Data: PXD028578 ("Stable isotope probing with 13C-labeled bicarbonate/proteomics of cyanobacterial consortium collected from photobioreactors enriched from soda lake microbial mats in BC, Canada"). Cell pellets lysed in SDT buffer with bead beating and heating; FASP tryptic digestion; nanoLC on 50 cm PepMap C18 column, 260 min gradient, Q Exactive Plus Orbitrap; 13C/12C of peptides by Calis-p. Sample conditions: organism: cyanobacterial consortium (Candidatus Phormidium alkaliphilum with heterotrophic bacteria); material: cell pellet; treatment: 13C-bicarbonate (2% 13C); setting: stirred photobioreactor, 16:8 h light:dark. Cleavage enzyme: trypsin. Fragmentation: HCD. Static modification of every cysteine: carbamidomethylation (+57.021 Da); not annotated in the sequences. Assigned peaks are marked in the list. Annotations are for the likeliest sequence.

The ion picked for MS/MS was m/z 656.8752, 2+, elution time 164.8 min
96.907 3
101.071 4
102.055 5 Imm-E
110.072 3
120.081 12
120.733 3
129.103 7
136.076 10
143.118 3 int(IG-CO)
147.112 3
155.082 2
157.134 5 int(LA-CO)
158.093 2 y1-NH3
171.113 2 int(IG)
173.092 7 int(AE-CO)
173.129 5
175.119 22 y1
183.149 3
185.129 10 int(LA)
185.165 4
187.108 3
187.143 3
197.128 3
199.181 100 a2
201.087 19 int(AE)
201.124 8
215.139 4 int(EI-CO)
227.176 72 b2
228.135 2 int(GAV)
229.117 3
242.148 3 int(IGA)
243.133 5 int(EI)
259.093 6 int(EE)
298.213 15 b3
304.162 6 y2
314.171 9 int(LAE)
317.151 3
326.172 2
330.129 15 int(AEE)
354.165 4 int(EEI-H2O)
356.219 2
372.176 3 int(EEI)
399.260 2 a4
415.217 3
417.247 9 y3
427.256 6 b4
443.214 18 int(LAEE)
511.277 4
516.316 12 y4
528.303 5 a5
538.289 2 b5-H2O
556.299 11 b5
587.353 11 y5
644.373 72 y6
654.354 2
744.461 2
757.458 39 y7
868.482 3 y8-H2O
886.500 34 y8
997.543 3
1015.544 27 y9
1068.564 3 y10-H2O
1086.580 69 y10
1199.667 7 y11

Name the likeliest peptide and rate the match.
ILAEEIGAVLER
Reliability: almost certain

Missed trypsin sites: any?
Zero.

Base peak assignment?
Assignment for m/z 199.181: a2, i.e. the first 2 residues (IL), charge 1+, minus CO.